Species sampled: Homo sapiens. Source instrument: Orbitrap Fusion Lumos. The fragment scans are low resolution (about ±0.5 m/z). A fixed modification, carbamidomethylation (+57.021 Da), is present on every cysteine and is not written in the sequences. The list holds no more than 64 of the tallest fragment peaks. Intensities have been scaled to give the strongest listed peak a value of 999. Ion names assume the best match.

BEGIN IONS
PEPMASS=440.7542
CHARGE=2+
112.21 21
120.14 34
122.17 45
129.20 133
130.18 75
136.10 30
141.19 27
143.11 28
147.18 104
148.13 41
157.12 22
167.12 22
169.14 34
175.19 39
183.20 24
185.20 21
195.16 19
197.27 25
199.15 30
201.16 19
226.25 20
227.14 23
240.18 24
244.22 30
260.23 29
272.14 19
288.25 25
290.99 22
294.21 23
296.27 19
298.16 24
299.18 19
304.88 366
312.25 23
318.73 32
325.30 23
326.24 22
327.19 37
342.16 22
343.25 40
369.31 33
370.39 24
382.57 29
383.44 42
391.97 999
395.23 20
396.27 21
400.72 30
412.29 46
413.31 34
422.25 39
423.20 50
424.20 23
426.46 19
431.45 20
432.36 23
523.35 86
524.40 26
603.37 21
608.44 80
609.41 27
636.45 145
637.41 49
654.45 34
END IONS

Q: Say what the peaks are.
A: a1 or y1-H2O 129.20, y1 147.18, y2 260.23, b3 327.19, y3-H3PO4 343.25, parent-H3PO4++ 391.97, b4-H2O 422.25, b5-H3PO4 523.35, b5-H3PO4 M+1 524.40, b5-H2O 603.37, b6-H3PO4 636.45, b6-H3PO4 M+1 637.41

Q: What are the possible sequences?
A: RGILT(+79.97)LK - 0.98

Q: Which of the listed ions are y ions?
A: y1 and y2.